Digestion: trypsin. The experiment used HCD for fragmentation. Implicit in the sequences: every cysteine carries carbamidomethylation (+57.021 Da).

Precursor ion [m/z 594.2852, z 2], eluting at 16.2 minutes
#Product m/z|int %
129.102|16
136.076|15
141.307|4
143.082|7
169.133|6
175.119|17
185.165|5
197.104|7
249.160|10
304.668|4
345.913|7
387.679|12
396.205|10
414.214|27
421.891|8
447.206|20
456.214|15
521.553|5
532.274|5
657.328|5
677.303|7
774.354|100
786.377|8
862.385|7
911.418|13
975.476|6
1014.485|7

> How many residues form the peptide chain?
Residues: 9.

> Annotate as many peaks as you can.
y1 (175.119); y5 (677.303); y6 (774.354); y6++ (387.679); y7 (911.418); y7++ (456.214); b3 (414.214); y7-H2O++ (447.206); b3-H2O (396.205); a2 (249.160); imm Y (136.076)

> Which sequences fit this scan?
YIHPVENCR
Certainty: near certain
Probably mixed in: GRLSQDEIDR, 2+, precursor 594.80. Ions: y4 (532.274); b6 (657.328); b7 (786.377); y7 (862.385); y8 (975.476); b9 (1014.485)